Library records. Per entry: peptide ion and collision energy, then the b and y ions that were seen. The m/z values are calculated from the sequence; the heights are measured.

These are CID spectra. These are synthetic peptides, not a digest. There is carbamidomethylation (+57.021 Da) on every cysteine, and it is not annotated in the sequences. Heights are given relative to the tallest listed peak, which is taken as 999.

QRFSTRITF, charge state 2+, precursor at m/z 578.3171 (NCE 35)
267.1339	207	y2
285.1670	138	b2
362.7030	69	y6^2
380.2180	207	y3
388.7117	482	b6^2
432.2354	69	b3
436.2372	69	y7^2
445.2538	172	b7^2
495.7776	999	b8^2
514.2878	138	y8^2
519.2674	103	b4
536.3191	138	y4
620.3151	69	b5
637.3668	103	y5
724.3988	207	y6
871.4672	517	y7
990.5479	69	b8

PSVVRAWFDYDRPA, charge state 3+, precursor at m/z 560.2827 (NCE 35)
185.0921	30	b2
187.1077	20	y2
270.1686	20	b5^2
284.1605	20	b3
311.1532	20	y5^2
343.2088	60	y3
383.2289	10	b4
398.7269	80	b7^2
442.2009	20	y7^2
458.2358	160	y4
472.2610	60	b8^2
529.7745	270	b9^2
535.2405	30	y8^2
539.3300	100	b5
610.3671	40	b6
611.3062	80	b10^2
621.2991	160	y5
648.8096	50	y10^2
668.8196	90	b11^2
698.3439	290	y11^2
736.3260	120	y6
746.8702	80	b12^2
747.8781	769	y12^2
791.3940	999	y13^2
795.3966	90	b13^2
796.4464	210	b7
883.3945	60	y7
943.5148	20	b8

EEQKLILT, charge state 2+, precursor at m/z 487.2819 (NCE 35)
233.1496	999	y2
258.1266	87	b4^2
259.0925	109	b2
294.2100	22	y5^2
314.6687	22	b5^2
346.2336	152	y3
358.2393	152	y6^2
371.2107	65	b6^2
387.1510	65	b3
422.7606	152	y7^2
427.7527	413	b7^2
459.3177	543	y4
515.2460	109	b4
587.4127	174	y5
628.3301	195	b5
715.4713	152	y6
741.4141	369	b6
854.4982	304	b7

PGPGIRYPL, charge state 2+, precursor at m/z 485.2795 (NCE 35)
155.0815	30	b2
229.1547	50	y2
309.1557	20	b4
371.2057	20	b7^2
392.2180	30	y3
408.2423	999	y7^2
419.7321	60	b8^2
422.2398	30	b5
436.7531	120	y8^2
548.3191	70	y4
578.3409	30	b6
661.4032	40	y5
718.4246	60	y6
741.4042	50	b7
815.4774	140	y7
872.4988	110	y8